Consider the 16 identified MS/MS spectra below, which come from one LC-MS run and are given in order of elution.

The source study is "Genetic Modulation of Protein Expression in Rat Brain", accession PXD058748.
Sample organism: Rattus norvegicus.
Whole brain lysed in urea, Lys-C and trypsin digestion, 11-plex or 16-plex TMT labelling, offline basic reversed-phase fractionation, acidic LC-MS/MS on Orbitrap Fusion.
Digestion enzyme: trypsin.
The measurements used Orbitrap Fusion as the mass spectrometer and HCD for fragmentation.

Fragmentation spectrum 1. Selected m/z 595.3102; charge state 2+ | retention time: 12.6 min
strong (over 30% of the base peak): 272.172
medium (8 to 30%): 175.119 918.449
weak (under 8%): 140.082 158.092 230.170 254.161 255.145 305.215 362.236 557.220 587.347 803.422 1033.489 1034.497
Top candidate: [+304.2071]-GPQTDDPR (99%)
Theoretical neutral mass: 1188.6060 Da
Bond coverage: 5 of 7
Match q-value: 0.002
Interpreted peaks: 158.09 is y(1)-NH3; 175.12 is y(1); 254.16 is y(2)-H2O; 255.15 is y(2)-NH3; 272.17 is y(2); 305.22 is whole tag; 362.24 is b(1); 557.22 is internal PQTDD; 587.35 is b(3); 803.42 is b(5); 918.45 is b(6)

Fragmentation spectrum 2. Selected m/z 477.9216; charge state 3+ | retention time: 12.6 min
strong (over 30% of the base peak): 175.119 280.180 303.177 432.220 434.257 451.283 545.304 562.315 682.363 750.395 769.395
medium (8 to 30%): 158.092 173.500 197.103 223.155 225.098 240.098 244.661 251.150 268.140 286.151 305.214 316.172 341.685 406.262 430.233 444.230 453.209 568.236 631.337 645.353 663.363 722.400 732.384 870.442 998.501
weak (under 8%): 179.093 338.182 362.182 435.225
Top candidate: [+304.2071]-EQTSHLEQR (99%)
Theoretical neutral mass: 1430.7438 Da
Bond coverage: 8 of 8
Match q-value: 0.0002
Interpreted peaks: 158.09 is y(1)-NH3; 175.12 is y(1); 197.10 is internal SH-CO; 223.16 is internal HL-CO; 225.10 is internal SH; 251.15 is internal HL; 286.15 is y(2)-NH3; 303.18 is y(2); 305.21 is whole tag; 338.18 is internal SHL; 341.69 is y(5)(2+); 406.26 is a(1); 432.22 is y(3); 434.26 is b(1); 435.23 is b(5)-H2O(2+); 444.23 is b(5)(2+); 545.30 is y(4); 562.32 is b(2); 645.35 is b(3)-H2O; 663.36 is b(3); 682.36 is y(5); 722.40 is a(4); 732.38 is b(4)-H2O; 750.40 is b(4); 769.40 is y(6); 870.44 is y(7); 998.50 is y(8)

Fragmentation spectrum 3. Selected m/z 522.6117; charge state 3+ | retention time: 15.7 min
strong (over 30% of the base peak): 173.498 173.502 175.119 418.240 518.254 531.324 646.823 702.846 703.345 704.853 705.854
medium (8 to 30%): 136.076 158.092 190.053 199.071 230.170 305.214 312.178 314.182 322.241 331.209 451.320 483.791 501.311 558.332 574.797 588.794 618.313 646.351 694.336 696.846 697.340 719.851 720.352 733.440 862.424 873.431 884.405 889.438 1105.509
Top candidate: [+304.2071]-RGGESEDISGVR (99%)
Theoretical neutral mass: 1564.8130 Da
Bond coverage: 8 of 11
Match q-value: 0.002
Interpreted peaks: 158.09 is y(1)-NH3; 175.12 is y(1); 305.21 is whole tag; 314.18 is y(3)-NH3; 331.21 is y(3); 418.24 is y(4); 501.31 is b(2)-NH3; 518.25 is b(7)(2+); 531.32 is y(5); 558.33 is b(3)-NH3; 574.80 is b(8)(2+); 618.31 is b(9)(2+); 646.35 is y(6); 646.82 is b(10)(2+); 862.42 is y(8); 1105.51 is y(11)

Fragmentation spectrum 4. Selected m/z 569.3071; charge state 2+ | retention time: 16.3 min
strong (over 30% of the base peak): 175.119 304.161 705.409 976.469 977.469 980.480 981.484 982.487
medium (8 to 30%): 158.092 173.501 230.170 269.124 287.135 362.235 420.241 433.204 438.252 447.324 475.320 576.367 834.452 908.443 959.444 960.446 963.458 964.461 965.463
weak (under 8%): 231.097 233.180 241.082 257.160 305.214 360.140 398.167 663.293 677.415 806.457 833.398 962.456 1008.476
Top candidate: [+304.2071]-GITEEER (98%)
Theoretical neutral mass: 1136.5998 Da
Bond coverage: 6 of 6
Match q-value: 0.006
Interpreted peaks: 158.09 is y(1)-NH3; 175.12 is y(1); 287.14 is y(2)-NH3; 304.16 is y(2); 305.21 is whole tag; 360.14 is internal TEE; 362.24 is b(1); 433.20 is y(3); 447.32 is a(2); 475.32 is b(2); 576.37 is b(3); 663.29 is y(5); 677.42 is a(4); 705.41 is b(4); 806.46 is a(5); 834.45 is b(5)

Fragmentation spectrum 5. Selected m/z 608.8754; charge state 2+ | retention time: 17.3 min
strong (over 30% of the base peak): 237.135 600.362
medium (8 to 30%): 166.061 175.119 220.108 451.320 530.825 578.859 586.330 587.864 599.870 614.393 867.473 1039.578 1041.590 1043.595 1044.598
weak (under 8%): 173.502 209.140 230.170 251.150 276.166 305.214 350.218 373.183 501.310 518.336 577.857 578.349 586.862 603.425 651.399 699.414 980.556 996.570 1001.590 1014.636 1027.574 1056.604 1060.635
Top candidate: [+304.2071]-GRIPVNTR (95%)
Theoretical neutral mass: 1215.7372 Da
Bond coverage: 4 of 7
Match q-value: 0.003
Interpreted peaks: 175.12 is y(1); 276.17 is y(2); 305.21 is whole tag; 373.18 is y(3)-NH3; 501.31 is b(2)-NH3; 518.34 is b(2); 586.33 is y(5); 599.87 is precursor-H2O(2+); 600.36 is precursor-NH3(2+); 603.43 is a(3); 614.39 is b(3)-NH3; 699.41 is y(6)

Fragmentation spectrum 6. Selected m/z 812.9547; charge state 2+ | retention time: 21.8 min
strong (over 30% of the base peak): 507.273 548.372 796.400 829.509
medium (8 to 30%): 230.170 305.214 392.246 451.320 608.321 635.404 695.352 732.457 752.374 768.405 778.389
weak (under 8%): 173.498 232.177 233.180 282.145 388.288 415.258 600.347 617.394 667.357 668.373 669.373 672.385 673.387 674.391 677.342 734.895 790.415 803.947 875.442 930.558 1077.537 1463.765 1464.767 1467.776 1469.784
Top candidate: [+304.2071]-SDTSTPPSPK[+304.2071] (99%)
Theoretical neutral mass: 1623.8965 Da
Bond coverage: 9 of 9
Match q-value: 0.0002
Interpreted peaks: 282.15 is internal PPS; 305.21 is whole tag; 392.25 is b(1); 415.26 is y(5)(2+); 451.32 is y(1); 507.27 is b(2); 548.37 is y(2); 608.32 is b(3); 617.39 is y(3)-H2O; 635.40 is y(3); 667.36 is a(4); 677.34 is b(4)-H2O; 695.35 is b(4); 732.46 is y(4); 768.41 is a(5); 778.39 is b(5)-H2O; 796.40 is b(5); 803.95 is precursor-H2O(2+); 829.51 is y(5); 875.44 is b(6)-H2O; 930.56 is y(6); 1077.54 is b(8)

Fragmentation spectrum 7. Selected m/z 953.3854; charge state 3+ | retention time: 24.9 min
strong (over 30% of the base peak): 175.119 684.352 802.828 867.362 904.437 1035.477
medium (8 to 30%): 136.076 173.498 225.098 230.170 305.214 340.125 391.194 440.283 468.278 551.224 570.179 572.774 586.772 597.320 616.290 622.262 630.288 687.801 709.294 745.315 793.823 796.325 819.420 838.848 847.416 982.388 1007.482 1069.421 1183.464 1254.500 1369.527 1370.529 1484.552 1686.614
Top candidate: [+304.2071]-YESYGMHSDDDANSDASSAC[+57.0215]SER (99%)
Theoretical neutral mass: 2857.1364 Da
Bond coverage: 21 of 22
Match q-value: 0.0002
Interpreted peaks: 136.08 is imm. Y; 175.12 is y(1); 225.10 is internal HS; 305.21 is whole tag; 340.13 is internal HSD; 391.19 is y(3); 440.28 is a(1); 468.28 is b(1); 551.22 is y(4); 586.77 is b(7)(2+); 597.32 is b(2); 622.26 is y(5); 630.29 is b(8)(2+); 684.35 is b(3); 687.80 is b(9)(2+); 709.29 is y(6); 745.32 is b(10)(2+); 793.82 is b(11)-H2O(2+); 796.33 is y(7); 802.83 is b(11)(2+); 819.42 is a(4); 847.42 is b(4); 867.36 is y(8); 904.44 is b(5); 982.39 is y(9); 1007.48 is a(6); 1035.48 is b(6); 1069.42 is y(10); 1183.46 is y(11); 1254.50 is y(12); 1369.53 is y(13); 1370.53 is y(13)+i; 1484.55 is y(14); 1686.61 is y(16)

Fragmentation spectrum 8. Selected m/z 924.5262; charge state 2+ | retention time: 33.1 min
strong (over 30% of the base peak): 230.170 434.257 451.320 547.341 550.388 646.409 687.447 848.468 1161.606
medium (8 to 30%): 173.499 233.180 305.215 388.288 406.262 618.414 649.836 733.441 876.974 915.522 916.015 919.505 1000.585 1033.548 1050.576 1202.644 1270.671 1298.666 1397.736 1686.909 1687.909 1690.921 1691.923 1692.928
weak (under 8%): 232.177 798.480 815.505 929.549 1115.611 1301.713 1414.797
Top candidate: [+304.2071]-ELVSDANQHVK[+304.2071] (99%)
Theoretical neutral mass: 1847.0398 Da
Bond coverage: 10 of 10
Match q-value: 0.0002
Interpreted peaks: 305.22 is whole tag; 406.26 is a(1); 434.26 is b(1); 451.32 is y(1); 547.34 is b(2); 550.39 is y(2); 618.41 is a(3); 646.41 is b(3); 649.84 is b(9)(2+); 687.45 is y(3); 733.44 is b(4); 798.48 is y(4)-NH3; 815.51 is y(4); 848.47 is b(5); 915.52 is precursor-H2O(2+); 916.02 is precursor-NH3(2+); 919.51 is b(6); 929.55 is y(5); 1000.59 is y(6); 1033.55 is b(7); 1115.61 is y(7); 1161.61 is b(8); 1202.64 is y(8); 1270.67 is a(9); 1298.67 is b(9); 1301.71 is y(9); 1397.74 is b(10); 1414.80 is y(10)

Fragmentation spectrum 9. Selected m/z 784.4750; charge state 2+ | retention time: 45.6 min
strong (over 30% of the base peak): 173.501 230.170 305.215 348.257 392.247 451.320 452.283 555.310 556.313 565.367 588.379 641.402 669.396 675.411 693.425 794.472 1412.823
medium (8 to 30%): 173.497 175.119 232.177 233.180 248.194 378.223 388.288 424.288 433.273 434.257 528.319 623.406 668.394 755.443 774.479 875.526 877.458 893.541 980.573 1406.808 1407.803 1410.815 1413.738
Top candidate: [+304.2071]-FIQTVSHK[+304.2071] (99%)
Theoretical neutral mass: 1566.9379 Da
Bond coverage: 7 of 7
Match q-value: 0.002
Interpreted peaks: 305.22 is whole tag; 424.29 is a(1); 451.32 is y(1); 452.28 is b(1); 565.37 is b(2); 588.38 is y(2); 675.41 is y(3); 693.43 is b(3); 774.48 is y(4); 794.47 is b(4); 875.53 is y(5); 893.54 is b(5); 980.57 is b(6)

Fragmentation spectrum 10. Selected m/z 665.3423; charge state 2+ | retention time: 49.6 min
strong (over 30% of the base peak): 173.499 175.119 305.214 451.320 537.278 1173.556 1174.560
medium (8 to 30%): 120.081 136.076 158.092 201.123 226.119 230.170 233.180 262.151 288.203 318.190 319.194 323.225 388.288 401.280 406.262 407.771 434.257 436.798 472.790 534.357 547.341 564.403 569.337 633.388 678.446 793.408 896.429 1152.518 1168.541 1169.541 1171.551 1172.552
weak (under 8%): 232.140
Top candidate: [+304.2071]-ELMDFQSR (98%)
Theoretical neutral mass: 1328.6719 Da
Bond coverage: 5 of 7
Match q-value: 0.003
Interpreted peaks: 120.08 is imm. F; 158.09 is y(1)-NH3; 175.12 is y(1); 262.15 is y(2); 305.21 is whole tag; 406.26 is a(1); 434.26 is b(1); 537.28 is y(4); 547.34 is b(2); 793.41 is b(4); 896.43 is y(7)

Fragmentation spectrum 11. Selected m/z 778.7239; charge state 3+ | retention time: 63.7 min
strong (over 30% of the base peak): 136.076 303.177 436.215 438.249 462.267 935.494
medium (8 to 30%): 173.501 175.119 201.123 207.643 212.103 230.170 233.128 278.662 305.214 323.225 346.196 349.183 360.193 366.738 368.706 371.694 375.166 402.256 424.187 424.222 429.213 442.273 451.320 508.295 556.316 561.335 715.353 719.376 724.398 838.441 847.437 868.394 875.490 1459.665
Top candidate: [+304.2071]-REGIDPAPYYWYTDQR (90%)
Theoretical neutral mass: 2333.1401 Da
Bond coverage: 4 of 15
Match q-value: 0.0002
Interpreted peaks: 136.08 is imm. Y; 175.12 is y(1); 303.18 is y(2); 305.21 is whole tag; 424.19 is internal PYY; 429.21 is internal PAPY; 438.25 is b(5)(2+); 868.39 is y(6); 875.49 is b(5); 1459.67 is y(11)

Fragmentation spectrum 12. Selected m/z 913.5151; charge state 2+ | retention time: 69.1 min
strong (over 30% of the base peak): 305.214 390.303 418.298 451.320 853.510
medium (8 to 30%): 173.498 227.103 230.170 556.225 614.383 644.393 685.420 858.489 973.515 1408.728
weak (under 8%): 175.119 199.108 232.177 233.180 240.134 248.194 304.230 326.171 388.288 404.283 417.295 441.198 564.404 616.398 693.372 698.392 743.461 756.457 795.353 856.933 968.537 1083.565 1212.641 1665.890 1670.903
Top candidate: [+304.2071]-LPEVDDPAAYK[+304.2071] (99%)
Theoretical neutral mass: 1825.0119 Da
Bond coverage: 9 of 10
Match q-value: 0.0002
Interpreted peaks: 199.11 is internal PE-CO; 227.10 is internal PE; 240.13 is internal PAA; 305.21 is whole tag; 326.17 is internal PEV; 390.30 is a(1); 418.30 is b(1); 441.20 is internal PEVD; 451.32 is y(1); 556.23 is internal PEVDD; 614.38 is y(2); 616.40 is a(3); 644.39 is b(3); 685.42 is y(3); 743.46 is b(4); 756.46 is y(4); 853.51 is y(5); 858.49 is b(5); 968.54 is y(6); 973.52 is b(6); 1083.57 is y(7); 1212.64 is b(9); 1408.73 is y(10)

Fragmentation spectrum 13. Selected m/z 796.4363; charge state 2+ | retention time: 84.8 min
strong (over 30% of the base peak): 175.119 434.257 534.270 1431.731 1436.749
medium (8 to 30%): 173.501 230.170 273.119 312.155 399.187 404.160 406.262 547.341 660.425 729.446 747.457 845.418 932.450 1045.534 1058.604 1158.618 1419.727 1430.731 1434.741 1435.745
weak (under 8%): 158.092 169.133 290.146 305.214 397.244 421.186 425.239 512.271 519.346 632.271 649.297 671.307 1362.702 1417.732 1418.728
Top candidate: [+304.2071]-EILSPVDIMDR (99%)
Theoretical neutral mass: 1590.8612 Da
Bond coverage: 9 of 10
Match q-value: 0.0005
Interpreted peaks: 158.09 is y(1)-NH3; 175.12 is y(1); 273.12 is y(2)-NH3; 290.15 is y(2); 305.21 is whole tag; 312.16 is internal PVD; 397.24 is internal LSPV; 399.19 is internal SPVD; 404.16 is y(3)-NH3; 406.26 is a(1); 421.19 is y(3); 425.24 is internal PVDI; 434.26 is b(1); 519.35 is a(2); 534.27 is y(4); 547.34 is b(2); 632.27 is y(5)-NH3; 649.30 is y(5); 660.43 is b(3); 671.31 is internal PVDIMD; 729.45 is b(4)-H2O; 747.46 is b(4); 845.42 is y(7); 932.45 is y(8); 1045.53 is y(9); 1058.60 is b(7); 1158.62 is y(10)

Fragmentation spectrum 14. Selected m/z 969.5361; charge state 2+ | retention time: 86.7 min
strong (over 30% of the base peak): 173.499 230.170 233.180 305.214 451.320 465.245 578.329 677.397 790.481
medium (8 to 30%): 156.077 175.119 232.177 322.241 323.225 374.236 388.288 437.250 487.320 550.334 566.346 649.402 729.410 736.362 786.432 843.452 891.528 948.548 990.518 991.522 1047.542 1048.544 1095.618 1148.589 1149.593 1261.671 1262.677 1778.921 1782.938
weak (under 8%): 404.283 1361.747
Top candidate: [+304.2071]-C[+57.0215]LVLTGFGGYDK[+304.2071] (99%)
Theoretical neutral mass: 1937.0578 Da
Bond coverage: 11 of 11
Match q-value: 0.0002
Interpreted peaks: 305.21 is whole tag; 437.25 is a(1); 451.32 is y(1); 465.25 is b(1); 550.33 is a(2); 566.35 is y(2); 578.33 is b(2); 649.40 is a(3); 677.40 is b(3); 729.41 is y(3); 786.43 is y(4); 790.48 is b(4); 843.45 is y(5); 891.53 is b(5); 948.55 is b(6); 990.52 is y(6); 1047.54 is y(7); 1048.54 is y(7)+i; 1095.62 is b(7); 1148.59 is y(8); 1149.59 is y(8)+i; 1261.67 is y(9)

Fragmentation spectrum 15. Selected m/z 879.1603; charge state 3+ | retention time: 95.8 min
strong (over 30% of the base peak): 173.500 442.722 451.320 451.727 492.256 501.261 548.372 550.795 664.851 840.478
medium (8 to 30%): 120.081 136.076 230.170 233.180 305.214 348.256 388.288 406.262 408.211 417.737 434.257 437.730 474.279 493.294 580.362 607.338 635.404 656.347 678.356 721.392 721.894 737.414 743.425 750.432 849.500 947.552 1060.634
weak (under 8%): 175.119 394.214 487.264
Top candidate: [+304.2071]-NMGAHSVVLDLLQIPYEK[+304.2071] (99%)
Theoretical neutral mass: 2634.4700 Da
Bond coverage: 12 of 17
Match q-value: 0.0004
Interpreted peaks: 136.08 is imm. Y; 305.21 is whole tag; 408.21 is b(5)(2+); 442.72 is b(6)-H2O(2+); 451.32 is y(1); 451.73 is b(6)(2+); 492.26 is b(7)-H2O(2+); 501.26 is b(7)(2+); 550.80 is b(8)(2+); 580.36 is y(2); 607.34 is b(9)(2+); 664.85 is b(10)(2+); 678.36 is b(4); 721.39 is b(11)(2+); 721.89 is b(11)(2+)+i; 743.43 is y(3); 840.48 is y(4)
Likely co-fragmented peptide: [+304.2071]-TSPFPILLSFENHVDSPK[+304.2071], charge 3, m/z 879.49; its peaks: 493.29 is b(2); 548.37 is y(2); 635.40 is y(3); 737.41 is b(4); 750.43 is y(4); 849.50 is y(5); 947.55 is b(6); 1060.63 is b(7)

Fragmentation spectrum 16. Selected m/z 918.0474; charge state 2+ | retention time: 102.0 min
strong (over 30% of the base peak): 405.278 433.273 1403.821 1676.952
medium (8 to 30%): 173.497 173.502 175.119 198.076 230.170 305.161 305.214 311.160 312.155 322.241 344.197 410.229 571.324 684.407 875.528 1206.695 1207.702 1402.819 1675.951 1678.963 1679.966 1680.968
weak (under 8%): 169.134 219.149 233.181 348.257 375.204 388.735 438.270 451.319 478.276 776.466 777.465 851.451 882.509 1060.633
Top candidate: [+304.2071]-QPVFVQLLQGVFR (99%)
Theoretical neutral mass: 1834.0790 Da
Bond coverage: 6 of 12
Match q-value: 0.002
Interpreted peaks: 175.12 is y(1); 305.16 is y(2)-NH3; 305.21 is whole tag; 344.20 is internal PVF; 375.20 is internal FVQ; 405.28 is a(1); 433.27 is b(1); 478.28 is y(4); 571.32 is internal PVFVQ; 684.41 is internal PVFVQL; 776.47 is b(4); 875.53 is b(5); 1206.70 is y(10); 1402.82 is y(12)